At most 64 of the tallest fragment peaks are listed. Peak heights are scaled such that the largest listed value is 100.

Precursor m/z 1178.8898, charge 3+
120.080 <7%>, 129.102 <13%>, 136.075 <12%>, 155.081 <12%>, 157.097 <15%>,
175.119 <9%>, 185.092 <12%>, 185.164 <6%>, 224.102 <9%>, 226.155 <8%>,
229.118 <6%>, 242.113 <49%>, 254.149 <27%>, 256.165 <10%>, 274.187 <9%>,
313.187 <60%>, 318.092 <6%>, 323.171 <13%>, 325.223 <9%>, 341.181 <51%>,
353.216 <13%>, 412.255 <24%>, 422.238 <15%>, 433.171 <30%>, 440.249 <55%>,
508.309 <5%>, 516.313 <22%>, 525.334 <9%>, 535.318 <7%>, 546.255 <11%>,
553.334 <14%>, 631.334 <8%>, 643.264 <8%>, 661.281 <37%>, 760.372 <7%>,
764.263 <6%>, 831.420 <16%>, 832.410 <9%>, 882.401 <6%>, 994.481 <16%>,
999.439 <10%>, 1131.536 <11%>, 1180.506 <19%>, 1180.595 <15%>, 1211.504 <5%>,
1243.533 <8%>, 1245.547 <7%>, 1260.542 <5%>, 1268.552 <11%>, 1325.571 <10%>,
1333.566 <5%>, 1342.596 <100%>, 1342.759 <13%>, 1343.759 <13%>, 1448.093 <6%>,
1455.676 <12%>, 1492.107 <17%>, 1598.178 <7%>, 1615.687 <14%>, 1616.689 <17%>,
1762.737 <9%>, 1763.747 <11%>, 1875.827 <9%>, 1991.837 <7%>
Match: SPGVVISDDEPGYDLDLFC(+57.02)IPNHYAEDLERV (90%)
PTMs: carbamidomethylation on C19
Elemental formula: C156H232N38O54S
Calculated mass: 3533.6297 Da
From protein: Hypoxanthine-guanine phosphoribosyltransferase (HPRT1, P00492)
Residues: 5-35
Organism: Homo sapiens
Residues whose order the peaks leave open: S1-P2, S7-N22, A25-E26, L28-E29, R30-V31
What each peak is:
* 120.08 = imm. F
* 136.08 = imm. Y
* 157.10 = a_2
* 185.09 = b_2
* 224.10 = b_3-18
* 242.11 = b_3
* 254.15 = internal PGV
* 256.17 = internal GVV
* 274.19 = y_2
* 313.19 = a_4
* 318.09 = internal SDD
* 323.17 = b_4-18
* 341.18 = b_4
* 353.22 = internal PGVV
* 412.26 = a_5
* 422.24 = b_5-18
* 433.17 = internal PGYD
* 440.25 = b_5
* 516.31 = y_4
* 525.33 = a_6
* 535.32 = b_6-18
* 546.26 = internal PGYDL
* 553.33 = b_6
* 631.33 = y_5
* 661.28 = internal PGYDLD
* 831.42 = y_7
* 994.48 = y_8
* 1131.54 = y_9

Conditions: The sample was taken from Homo sapiens. Sample details: clinical group: histologically normal; time: fetal; material: liver; extract: basic reversed-phase peptide fractionation; method: basic reversed-phase fractionation, LTQ Orbitrap Elite; fraction: 15. Fragment ions were generated by HCD.